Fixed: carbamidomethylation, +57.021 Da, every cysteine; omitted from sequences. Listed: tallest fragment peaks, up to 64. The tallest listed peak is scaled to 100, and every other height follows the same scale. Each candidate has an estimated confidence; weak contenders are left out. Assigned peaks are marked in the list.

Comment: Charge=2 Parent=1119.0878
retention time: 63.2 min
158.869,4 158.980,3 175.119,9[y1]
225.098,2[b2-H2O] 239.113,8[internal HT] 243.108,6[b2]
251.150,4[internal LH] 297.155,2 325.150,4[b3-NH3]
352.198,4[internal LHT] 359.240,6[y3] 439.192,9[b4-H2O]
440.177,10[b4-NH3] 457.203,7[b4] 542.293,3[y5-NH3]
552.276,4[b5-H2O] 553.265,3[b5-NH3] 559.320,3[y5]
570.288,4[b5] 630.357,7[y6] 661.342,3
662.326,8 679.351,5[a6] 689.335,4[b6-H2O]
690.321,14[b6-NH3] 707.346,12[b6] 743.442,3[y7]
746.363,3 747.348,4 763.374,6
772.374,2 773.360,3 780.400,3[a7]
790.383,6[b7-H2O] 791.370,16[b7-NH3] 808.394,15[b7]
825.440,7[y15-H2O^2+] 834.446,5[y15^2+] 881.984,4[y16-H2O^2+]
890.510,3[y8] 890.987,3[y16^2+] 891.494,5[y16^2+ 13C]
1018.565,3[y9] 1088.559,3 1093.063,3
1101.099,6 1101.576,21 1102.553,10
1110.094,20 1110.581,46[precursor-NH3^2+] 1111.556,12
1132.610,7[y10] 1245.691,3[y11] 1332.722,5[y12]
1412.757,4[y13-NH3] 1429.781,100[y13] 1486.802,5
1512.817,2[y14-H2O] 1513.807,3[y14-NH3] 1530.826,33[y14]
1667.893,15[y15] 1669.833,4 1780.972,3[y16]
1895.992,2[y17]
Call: QNVDLHTPSLNQFIAAEAIR
Assignment confidence: 99%
Modifications: none | Chemical formula: C98H157N29O31 | Matched intensity: 78% | Bonds covered: 16 of 19 | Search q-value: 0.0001 | Precursor neutral mass: 2236.161 Da

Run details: Sample conditions: organism: Metallosphaera javensis; material: whole cells; treatment: none (host monoculture). Proteins were proteolysed with trypsin. MS/MS on Orbitrap Exploris 480, fragmentation by HCD.